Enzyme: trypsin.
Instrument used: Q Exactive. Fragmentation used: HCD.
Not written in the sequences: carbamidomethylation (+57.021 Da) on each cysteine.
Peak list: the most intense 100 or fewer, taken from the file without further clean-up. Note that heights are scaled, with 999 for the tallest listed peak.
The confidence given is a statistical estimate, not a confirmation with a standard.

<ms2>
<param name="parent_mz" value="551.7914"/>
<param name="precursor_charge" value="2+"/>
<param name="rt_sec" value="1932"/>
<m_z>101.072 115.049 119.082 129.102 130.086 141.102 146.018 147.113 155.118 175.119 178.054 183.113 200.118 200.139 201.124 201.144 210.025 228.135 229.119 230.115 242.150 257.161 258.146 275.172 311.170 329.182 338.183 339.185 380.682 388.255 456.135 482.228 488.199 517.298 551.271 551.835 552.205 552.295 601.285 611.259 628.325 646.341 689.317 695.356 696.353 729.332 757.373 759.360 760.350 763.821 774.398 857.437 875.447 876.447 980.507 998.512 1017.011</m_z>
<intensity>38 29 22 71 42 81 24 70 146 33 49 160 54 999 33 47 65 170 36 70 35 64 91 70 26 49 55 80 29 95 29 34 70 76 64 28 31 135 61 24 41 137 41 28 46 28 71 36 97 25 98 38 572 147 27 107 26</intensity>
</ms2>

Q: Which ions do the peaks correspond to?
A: 147.113: y1 | 275.172: y2 | 388.255: y3 | 517.298: y4 | 646.341: y5 | 774.398: y6 | 875.447: y7 | 228.135: b2 | 329.182: b3 | 129.102: y1-H2O | 130.086: y1-NH3 | 257.161: y2-H2O | 258.146: y2-NH3 | 628.325: y5-H2O | 757.373: y6-NH3 | 857.437: y7-H2O | 311.170: b3-H2O | 200.139: a2 | 230.115: int TQ | 242.150: int LQ | 488.199: int TQEE | 101.072: immonium Q | 201.144: a2 13C | 876.447: y7 13C

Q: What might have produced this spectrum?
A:
1. NITQEELQK - very high, 99%

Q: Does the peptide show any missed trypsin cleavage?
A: Count: 0.